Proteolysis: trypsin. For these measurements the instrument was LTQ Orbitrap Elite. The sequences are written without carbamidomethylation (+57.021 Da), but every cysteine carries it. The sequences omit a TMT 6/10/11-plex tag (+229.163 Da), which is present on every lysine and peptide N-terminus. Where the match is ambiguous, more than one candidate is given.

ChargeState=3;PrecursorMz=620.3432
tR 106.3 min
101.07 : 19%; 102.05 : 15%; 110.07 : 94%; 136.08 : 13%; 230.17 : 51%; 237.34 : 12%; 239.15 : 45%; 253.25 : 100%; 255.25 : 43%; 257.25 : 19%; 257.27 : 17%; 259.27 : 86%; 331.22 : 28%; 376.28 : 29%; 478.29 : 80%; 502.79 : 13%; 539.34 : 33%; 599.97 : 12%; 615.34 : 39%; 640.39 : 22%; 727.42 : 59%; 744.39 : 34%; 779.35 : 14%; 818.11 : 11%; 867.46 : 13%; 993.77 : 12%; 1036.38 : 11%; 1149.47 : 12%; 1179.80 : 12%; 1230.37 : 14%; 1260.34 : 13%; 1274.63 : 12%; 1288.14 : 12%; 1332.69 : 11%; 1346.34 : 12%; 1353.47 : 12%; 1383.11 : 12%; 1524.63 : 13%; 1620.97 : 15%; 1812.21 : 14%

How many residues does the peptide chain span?
11 residues long.

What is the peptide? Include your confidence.
1. TFHEQFLSTYK (99%)

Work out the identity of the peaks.
101.07 Imm-Q; 102.05 Imm-E; 110.07 Imm-H; 136.08 Imm-Y; 230.17 whole tag; 331.22 b1; 376.28 y1; 478.29 b2; 539.34 y2; 615.34 b3; 640.39 y3; 727.42 y4; 744.39 b4

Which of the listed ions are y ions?
y1, y2, y3 and y4.

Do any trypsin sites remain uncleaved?
Zero missed sites.

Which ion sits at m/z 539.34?
The ion at m/z 539.34 is y2, corresponding to the last 2 residues (YK), charge 1+.

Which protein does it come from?
alanine transaminase (MGAL_10B083291, A0A8B6CBI6), residues 499 to 509.